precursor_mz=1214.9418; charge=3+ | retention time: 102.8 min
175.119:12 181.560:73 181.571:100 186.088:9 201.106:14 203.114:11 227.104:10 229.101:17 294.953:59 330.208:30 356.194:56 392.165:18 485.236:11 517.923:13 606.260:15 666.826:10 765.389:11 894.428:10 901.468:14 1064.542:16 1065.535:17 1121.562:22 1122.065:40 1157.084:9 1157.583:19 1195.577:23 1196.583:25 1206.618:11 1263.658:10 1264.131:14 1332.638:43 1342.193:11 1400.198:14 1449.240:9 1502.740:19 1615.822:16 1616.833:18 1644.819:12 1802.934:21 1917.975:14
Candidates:
  ANK[+42.0106]PMYVDGVNVAPEVDSVLK[+42.0106]HMK[+42.0106]EFSEQVR (90%)
PTMs: acetylation on K3, acetylation on K21 and acetylation on K24; Chemical formula: C160H252N42O51S2; Precursor error: +4.9 ppm; Explained intensity: 48%; Source protein: Glucose-6-phosphate isomerase (PGI1, P12709); Location: 116-146; Protein's organism: Saccharomyces cerevisiae
Explained peaks: {"175.119": "y1", "765.389": "y6", "894.428": "y7", "1064.542": "y8", "1195.577": "y9", "1332.638": "y10", "666.826": "y10(2+)", "1502.740": "y11", "1615.822": "y12", "901.468": "y14(2+)", "1121.562": "y18(2+)", "1157.084": "y19(2+)", "1206.618": "y20(2+)", "186.088": "b2", "356.194": "b3", "392.165": "int(PMY)", "606.260": "int(PMYVD)", "1122.065": "y18(2+) iso1", "1157.583": "y19(2+) iso1", "1196.583": "y9 iso1", "1616.833": "y12 iso1"}

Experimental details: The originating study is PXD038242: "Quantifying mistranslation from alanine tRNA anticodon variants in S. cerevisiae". The sample is from Saccharomyces cerevisiae. Sample conditions: material: cells; medium: medium lacking leucine and uracil. The peptides come from proteins digested with trypsin. Spectra were acquired by HCD fragmentation; the instrument was Orbitrap Eclipse.